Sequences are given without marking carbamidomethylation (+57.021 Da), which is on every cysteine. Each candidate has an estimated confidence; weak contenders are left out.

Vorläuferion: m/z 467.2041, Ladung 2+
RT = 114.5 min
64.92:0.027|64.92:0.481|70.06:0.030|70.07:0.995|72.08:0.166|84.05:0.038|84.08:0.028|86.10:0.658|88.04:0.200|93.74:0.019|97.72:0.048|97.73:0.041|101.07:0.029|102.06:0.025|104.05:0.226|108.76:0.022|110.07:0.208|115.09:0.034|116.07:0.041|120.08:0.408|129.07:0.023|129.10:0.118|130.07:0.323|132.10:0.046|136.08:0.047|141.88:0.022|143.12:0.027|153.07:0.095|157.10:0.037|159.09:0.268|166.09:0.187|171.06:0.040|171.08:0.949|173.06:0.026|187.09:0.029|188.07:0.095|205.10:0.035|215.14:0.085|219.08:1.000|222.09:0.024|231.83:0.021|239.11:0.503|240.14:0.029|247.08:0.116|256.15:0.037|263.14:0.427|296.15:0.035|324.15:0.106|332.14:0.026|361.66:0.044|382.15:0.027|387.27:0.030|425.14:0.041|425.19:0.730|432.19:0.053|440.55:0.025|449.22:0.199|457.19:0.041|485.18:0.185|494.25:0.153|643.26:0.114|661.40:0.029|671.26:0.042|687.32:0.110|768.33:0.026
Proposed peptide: DMTHWPF
Certainty: probable
PTMs: none; Elemental formula: C44H56N10O11S; Theoretical neutral mass: 932.3851 Da; Precursor error: +9.2 ppm; Bond coverage: 4 of 6; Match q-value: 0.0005; Protein: Uncharacterized protein (NEMVEDRAFT_v1g189485, A7SG65); Taxon: Nematostella vectensis; Specificity: one end was not made by the enzyme; Order not fixed by the main ion series: D1-M2, T3-H4
Labelled peaks:
70.07,imm(P)
88.04,a1
104.05,imm(M)
110.07,imm(H)
120.08,imm(F)
159.09,imm(W)
166.09,y1
219.08,a2
239.11,internal TH
247.08,b2
263.14,y2
296.15,internal HW-CO
324.15,internal HW
425.19,internal THW
449.22,y3
457.19,a4
485.18,b4
643.26,a5
671.26,b5
687.32,y5

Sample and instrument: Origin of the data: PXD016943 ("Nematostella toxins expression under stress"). Derived from Nematostella vectensis. Digestion was done with trypsin. Instrument and fragmentation method: Q Exactive, HCD.